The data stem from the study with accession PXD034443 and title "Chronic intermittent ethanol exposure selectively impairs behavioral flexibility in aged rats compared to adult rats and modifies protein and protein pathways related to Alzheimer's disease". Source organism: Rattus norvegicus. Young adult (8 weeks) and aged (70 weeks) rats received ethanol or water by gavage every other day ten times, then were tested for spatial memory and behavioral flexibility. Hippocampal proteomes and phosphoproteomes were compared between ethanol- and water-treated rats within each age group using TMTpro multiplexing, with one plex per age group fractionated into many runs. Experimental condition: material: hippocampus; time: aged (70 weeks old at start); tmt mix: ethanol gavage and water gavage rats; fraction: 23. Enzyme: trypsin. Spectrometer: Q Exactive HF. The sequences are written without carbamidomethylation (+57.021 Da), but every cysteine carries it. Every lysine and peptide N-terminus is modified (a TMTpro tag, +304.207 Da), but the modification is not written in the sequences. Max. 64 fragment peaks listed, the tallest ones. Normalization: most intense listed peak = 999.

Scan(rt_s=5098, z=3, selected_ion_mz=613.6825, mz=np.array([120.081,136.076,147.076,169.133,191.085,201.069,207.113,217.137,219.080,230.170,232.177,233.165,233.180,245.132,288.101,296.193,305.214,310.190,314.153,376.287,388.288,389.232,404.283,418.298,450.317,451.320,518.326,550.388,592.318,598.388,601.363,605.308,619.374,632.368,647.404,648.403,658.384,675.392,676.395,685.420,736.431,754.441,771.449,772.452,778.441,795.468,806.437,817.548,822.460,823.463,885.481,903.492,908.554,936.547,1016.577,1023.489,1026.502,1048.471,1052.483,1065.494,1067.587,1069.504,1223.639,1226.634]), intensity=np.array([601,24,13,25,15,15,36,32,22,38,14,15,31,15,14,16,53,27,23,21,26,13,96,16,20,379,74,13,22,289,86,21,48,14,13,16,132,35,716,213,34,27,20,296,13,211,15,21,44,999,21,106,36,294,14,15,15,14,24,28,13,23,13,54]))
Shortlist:
1. VNTGFLMSSFK	near certain
Formula: C72[13C]14H137N15[15N]4O22S
Theoretical neutral mass: 1838.0257 Da
Precursor error: -0.0 ppm
Explained intensity: 86%
Backbone bonds with an ion: 10 of 10
From protein: Arpin (Arpin, A6JC74)
Location: 91-101
Observed mass: 1838.026 Da
Order not fixed by the main ion series: none
Fragment matches:
  451.320 y1
  598.388 y2
  685.420 y3
  772.452 y4
  903.492 y5
  1016.577 y6
  404.283 b1
  518.326 b2
  619.374 b3
  676.395 b4
  823.463 b5
  936.547 b6
  1067.587 b7
  754.441 y4-H2O
  885.481 y5-H2O
  601.363 b3-H2O
  658.384 b4-H2O
  806.437 b5-NH3
  1223.639 b9-H2O
  376.287 a1
  648.403 a4
  795.468 a5
  908.554 a6
  191.085 int. MS-CO
  201.069 int. MS-H2O
  217.137 int. LM-CO
  219.080 int. MS
  245.132 int. LM
  120.081 imm. F
  305.214 whole tag